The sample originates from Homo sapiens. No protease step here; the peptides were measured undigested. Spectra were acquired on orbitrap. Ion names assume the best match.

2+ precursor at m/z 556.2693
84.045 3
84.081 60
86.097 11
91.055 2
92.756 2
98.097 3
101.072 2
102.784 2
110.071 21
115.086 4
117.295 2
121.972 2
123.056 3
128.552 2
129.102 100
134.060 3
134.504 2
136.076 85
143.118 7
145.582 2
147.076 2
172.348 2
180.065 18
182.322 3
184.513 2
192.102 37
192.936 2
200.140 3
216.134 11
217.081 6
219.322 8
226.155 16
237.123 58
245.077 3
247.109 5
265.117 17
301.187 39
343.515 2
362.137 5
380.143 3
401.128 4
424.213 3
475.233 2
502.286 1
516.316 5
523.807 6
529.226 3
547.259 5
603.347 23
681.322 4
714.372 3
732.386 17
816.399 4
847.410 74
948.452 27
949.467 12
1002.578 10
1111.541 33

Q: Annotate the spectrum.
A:
y3 +PGK 301.19
y5 +SK 516.32
y6 +S 603.35
y7 +E 732.39
y8 +D 847.41
y8²⁺ 424.21
y9 +T 948.45
b2 +YT 265.12
b3 +D 380.14
y1-H2O 129.10
y7-H2O 714.37
b2-H2O 247.11
b3-H2O 362.14
a2 237.12
precursor-H2O²⁺ 547.26
int. SK 216.13
int. TD 217.08
int. KP 226.16
int. DE 245.08
imm E-H2O 84.05
imm K-NH3 84.08
imm Y 136.08

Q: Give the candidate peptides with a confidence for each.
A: YTDESSKPGK
How sure: 99%

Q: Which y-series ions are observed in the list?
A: y3, y5, y6, y7, y8 and y9.

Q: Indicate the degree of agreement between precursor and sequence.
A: Error +4.3 ppm vs. calculated m/z 556.2669.

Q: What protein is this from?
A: Nucleolar and spindle-associated protein 1 (NUSAP1, Q9BXS6), residues 165 to 174.